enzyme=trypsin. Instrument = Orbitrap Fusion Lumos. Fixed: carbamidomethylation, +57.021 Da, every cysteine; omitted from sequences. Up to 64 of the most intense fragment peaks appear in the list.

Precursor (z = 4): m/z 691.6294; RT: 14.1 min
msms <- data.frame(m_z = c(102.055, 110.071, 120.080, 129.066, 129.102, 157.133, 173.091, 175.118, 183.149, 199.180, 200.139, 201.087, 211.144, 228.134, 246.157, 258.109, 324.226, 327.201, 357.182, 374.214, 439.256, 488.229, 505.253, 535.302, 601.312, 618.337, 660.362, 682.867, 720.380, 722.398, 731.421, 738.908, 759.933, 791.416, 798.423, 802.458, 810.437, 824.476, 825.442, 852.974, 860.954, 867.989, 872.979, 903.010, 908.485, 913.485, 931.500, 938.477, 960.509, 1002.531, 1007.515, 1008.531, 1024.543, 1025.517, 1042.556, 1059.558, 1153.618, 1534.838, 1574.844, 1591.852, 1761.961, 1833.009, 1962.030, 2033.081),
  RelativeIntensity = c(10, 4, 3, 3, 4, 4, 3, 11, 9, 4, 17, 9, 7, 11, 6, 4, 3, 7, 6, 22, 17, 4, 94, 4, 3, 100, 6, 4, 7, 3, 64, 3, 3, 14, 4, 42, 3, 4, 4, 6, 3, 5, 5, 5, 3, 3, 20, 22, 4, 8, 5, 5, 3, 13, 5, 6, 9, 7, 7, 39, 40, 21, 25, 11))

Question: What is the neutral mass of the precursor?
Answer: Neutral mass = 4 × (m/z − 1.00728) = 2762.488 Da.

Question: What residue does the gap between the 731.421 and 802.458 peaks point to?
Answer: Between the peaks lies a gap of 71.037, matching alanine (A), for which the residue mass is 71.037.

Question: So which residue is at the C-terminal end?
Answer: It is arginine (R).

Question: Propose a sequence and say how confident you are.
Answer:
  NLVAHGQAFSKPILDLGAEALIMQAR - 0.99

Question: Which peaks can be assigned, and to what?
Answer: 618.34 -> y5, 505.25 -> y4, 731.42 -> y6, 802.46 -> y7, 1761.96 -> b17, 1591.85 -> b15, 1962.03 -> b19, 938.48 -> b9, 374.21 -> y3, 1833.01 -> b18, 931.50 -> y8, 200.14 -> a2, 439.26 -> internal-PILD, 791.42 -> b8, 1025.52 -> b10, 228.13 -> b2, 175.12 -> y1, 2033.08 -> b20, 102.06 -> immonium E, 1153.62 -> b11, 201.09 -> internal-AE, 183.15 -> internal-PI-CO, 1002.53 -> y9, 720.38 -> b7, 1574.84 -> b15-NH3, 327.20 -> b3, 211.14 -> internal-PI, 1059.56 -> y10, 357.18 -> y3-NH3, 852.97 -> b16++, 246.16 -> y2, 1007.52 -> b10-H2O, 872.98 -> b17-NH3++, 1008.53 -> b20-NH3++, 488.23 -> y4-NH3, 258.11 -> internal-GAE, 535.30 -> b5, 110.07 -> immonium H, 738.91 -> b14++, 173.09 -> internal-AE-CO, 120.08 -> immonium F, 913.49 -> y8-H2O, 908.49 -> b18-NH3++, 324.23 -> internal-PIL, 601.31 -> y5-NH3, 129.07 -> internal-GA

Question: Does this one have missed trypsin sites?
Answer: No, none.

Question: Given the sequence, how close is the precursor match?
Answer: Theory gives m/z 691.6298; the error is then -0.6 ppm.

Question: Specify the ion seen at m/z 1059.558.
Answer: Peak m/z 1059.558 -> y10: the last 10 residues (GAEALIMQAR), charge 1+.